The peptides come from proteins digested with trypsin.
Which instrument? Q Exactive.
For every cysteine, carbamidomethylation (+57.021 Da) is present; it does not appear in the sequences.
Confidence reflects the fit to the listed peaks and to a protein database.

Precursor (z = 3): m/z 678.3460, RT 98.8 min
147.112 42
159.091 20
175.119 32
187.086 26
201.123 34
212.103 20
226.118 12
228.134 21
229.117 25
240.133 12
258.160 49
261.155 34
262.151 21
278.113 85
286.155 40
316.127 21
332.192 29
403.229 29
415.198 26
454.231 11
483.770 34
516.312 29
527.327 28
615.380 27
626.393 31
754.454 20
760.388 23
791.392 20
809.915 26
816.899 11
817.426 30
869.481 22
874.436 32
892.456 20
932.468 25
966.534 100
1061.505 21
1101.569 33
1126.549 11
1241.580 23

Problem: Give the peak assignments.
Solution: y1 +K at 147.112; y3 +GG at 261.155; y4 +A at 332.192; y5 +A at 403.229; y6 +L at 516.312; y7 +V at 615.380; y10 +DSD at 932.468; y11 +E at 1061.505; y15++ at 760.388; y16++ +V at 809.915; y17++ +E at 874.436; b2 +VW at 286.155; b3 +E at 415.198; b9 at 1101.569; a2 at 258.160; int(EV-CO) at 201.123; int(EV) at 229.117; int(WE) at 316.127; immonium W at 159.091

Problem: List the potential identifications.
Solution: VWEVKDSKEDSDVLAAGGK (0.99)

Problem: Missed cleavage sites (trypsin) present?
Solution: Missed cleavage count: 2; located after K5 and K8.

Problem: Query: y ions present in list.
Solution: y1, y3, y4, y5, y6, y7, y10, y11, y15, y16 and y17.